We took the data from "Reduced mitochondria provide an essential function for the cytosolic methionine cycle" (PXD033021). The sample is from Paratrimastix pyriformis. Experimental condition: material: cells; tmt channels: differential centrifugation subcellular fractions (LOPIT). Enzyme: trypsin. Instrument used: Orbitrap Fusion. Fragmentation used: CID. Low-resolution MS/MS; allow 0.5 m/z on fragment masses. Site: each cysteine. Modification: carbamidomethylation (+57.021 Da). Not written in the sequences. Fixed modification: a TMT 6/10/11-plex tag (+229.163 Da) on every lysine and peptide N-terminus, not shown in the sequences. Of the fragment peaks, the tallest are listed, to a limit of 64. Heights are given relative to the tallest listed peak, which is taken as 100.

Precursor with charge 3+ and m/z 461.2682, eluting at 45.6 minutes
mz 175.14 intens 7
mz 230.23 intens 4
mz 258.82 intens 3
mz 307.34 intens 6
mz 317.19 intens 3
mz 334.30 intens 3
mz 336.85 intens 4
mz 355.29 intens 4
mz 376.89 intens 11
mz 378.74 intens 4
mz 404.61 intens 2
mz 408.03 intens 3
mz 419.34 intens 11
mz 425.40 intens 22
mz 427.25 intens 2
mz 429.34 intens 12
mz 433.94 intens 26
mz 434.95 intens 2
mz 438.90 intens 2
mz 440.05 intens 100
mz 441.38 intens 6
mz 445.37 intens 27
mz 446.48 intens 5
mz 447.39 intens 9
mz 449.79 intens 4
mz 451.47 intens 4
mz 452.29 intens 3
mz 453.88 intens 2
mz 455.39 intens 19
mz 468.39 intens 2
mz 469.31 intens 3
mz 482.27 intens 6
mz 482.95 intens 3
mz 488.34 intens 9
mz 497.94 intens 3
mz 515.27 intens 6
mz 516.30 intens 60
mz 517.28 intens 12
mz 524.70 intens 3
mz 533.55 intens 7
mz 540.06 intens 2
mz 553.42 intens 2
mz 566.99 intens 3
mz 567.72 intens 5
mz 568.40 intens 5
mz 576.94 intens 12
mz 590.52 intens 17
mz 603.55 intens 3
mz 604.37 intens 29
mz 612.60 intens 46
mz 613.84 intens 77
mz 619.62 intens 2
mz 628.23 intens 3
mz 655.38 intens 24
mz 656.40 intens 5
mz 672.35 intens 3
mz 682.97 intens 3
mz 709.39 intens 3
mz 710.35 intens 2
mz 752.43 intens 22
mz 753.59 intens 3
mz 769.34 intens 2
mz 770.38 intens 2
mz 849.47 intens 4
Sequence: SQAPPPRPFR, probability 99%
Mods: only the fixed ones; Error: -0.1 ppm; Matched intensity: 40%; Backbone bonds with an ion: 6 of 9; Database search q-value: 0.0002; From protein: Splicing factor U2af 38 kDa subunit (PAPYR_10114, A0ABQ8UDX5); Neutral mass: 1380.783 Da; Residues the ladder does not order: P6-R7, P8-F9
Fragment ions: 175.14: y1, 419.34: y3, 672.35: y5, 336.85: y5^2, 433.94: y7^2, 469.31: y8^2, 533.55: y9^2, 317.19: b1, 445.37: b2, 516.30: b3, 604.37: b9^2, 655.38: y5-NH3, 752.43: y6-NH3, 488.34: a3, 455.39: prec-H2O^3, 446.48: b2 isotope, 517.28: b3 isotope, 656.40: y5-NH3 isotope, 753.59: y6-NH3 isotope